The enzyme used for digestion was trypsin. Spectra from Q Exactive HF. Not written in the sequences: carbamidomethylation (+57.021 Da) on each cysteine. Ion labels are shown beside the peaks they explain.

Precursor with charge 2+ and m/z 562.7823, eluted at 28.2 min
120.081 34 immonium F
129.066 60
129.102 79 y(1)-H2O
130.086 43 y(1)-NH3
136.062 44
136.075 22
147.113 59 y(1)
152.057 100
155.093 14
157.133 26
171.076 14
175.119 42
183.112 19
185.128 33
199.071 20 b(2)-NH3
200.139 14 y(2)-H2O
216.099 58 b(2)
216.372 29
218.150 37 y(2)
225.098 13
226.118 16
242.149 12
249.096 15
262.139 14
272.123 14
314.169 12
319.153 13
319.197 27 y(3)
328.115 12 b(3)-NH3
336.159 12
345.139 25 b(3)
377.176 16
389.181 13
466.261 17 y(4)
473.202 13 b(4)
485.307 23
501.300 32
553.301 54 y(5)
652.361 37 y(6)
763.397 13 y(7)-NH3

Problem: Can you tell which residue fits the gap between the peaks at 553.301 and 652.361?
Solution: The residue matching the gap of 99.060 is valine (V), residue mass 99.068.

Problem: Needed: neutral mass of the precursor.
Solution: 1123.550 Da, where the mass equals 2 times (m/z − 1.00728).

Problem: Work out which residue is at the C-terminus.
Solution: Residue: lysine (K).

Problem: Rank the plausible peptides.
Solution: TNEQVSFTAK 0.99